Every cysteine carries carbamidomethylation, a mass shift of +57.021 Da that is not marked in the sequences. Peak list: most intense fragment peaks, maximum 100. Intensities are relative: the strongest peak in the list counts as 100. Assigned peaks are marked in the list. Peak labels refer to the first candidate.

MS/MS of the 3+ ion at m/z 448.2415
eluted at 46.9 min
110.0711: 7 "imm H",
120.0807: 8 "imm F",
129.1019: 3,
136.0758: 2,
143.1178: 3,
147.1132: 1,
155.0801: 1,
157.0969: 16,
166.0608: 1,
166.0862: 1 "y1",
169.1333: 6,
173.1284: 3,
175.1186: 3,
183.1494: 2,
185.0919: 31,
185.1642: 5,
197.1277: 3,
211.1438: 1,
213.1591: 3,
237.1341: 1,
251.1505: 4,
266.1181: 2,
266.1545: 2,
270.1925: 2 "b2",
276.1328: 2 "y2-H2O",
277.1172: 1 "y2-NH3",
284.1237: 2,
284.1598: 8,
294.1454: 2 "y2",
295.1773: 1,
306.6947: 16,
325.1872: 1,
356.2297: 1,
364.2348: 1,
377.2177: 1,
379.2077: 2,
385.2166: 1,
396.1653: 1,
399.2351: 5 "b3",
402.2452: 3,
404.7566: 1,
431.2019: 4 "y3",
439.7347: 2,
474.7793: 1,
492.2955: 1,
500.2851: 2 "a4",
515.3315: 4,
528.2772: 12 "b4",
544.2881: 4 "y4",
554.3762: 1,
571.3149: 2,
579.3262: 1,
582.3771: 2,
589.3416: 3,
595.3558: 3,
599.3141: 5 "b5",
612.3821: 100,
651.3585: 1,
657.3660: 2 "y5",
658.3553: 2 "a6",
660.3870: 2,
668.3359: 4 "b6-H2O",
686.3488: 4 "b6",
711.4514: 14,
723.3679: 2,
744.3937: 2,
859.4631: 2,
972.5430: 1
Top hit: RLEEASLLHQF
Certainty: high, 99%
Elemental formula: C60H95N17O18; Theoretical neutral mass: 1341.7041 Da; Mass error: -1.1 ppm; Share of listed intensity explained: 19%; Bonds covered: 9 of 10; Measured neutral mass: 1341.703 Da; Cleavage: one end was not made by the enzyme; Order not shown by the fragments: R1-L2

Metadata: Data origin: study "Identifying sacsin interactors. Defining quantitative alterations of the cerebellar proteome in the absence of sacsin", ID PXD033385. The study's record names Homo sapiens and Mus musculus. Recorded for this sample: strain: C57BL/6; material: cerebellum; genotype: Sacs knockout; extract: whole tissue lysate (8 M urea); method: Orbitrap Exploris 480. Enzymatic digestion was performed using trypsin. Ions fragmented via HCD.